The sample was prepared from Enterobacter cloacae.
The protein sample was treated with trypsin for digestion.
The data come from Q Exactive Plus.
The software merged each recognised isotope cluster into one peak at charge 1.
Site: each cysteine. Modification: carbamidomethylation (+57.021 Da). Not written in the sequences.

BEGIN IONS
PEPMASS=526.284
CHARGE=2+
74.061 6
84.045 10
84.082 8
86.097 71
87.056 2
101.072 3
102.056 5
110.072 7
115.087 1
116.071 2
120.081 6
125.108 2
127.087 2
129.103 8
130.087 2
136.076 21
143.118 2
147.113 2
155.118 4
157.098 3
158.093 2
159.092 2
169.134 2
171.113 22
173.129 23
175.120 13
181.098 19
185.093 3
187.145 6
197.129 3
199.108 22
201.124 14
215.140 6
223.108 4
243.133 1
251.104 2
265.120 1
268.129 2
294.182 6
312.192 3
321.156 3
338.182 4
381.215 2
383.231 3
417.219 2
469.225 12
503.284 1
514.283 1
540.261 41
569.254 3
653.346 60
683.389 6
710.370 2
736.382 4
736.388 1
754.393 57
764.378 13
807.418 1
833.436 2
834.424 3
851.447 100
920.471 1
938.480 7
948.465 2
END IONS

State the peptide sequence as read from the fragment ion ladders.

A neutral mass of 1050.553 Da follows from the precursor at m/z 526.284 with charge 2+.

y series from the C-terminal end, starting value H2O + H+ (19.018):
y1 175.120: +156.102 = R
y2 338.182: +163.062 = Y
y3 469.225: +131.043 = M
y4 540.261: +71.036 = A
y5 653.346: +113.085 = L/I
y6 754.393: +101.047 = T
y7 851.447: +97.054 = P
y8 938.480: +87.033 = S
Remainder from the last y ion to MH+: 113.08 = L/I

So the match is LSPTLAMYR, and its mass works out to 1050.553 Da. These steps cannot tell L from I.

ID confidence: confident, 99%
Annotated peaks: y1 at 175.120, y2 at 338.182, y3 at 469.225, y4 at 540.261, y5 at 653.346, y6 at 754.393, y7 at 851.447, y8 at 938.480, b2 at 201.124, y1-NH3 at 158.093, y2-NH3 at 321.156, y6-H2O at 736.382, y7-H2O at 833.436, y7-NH3 at 834.424, y7-H2O++ at 417.219, y8-H2O at 920.471, b4-H2O at 381.215, a2 at 173.129, internal SP-CO at 157.098, internal PT-CO at 171.113, internal PT-H2O at 181.098, internal SP at 185.093, internal TL-CO at 187.145, internal TL-H2O at 197.129, internal PT at 199.108, internal TL at 215.140, internal PTL-H2O at 294.182, internal PTL at 312.192, internal PTLA at 383.231, imm T at 74.061, imm L/I at 86.097, imm Y at 136.076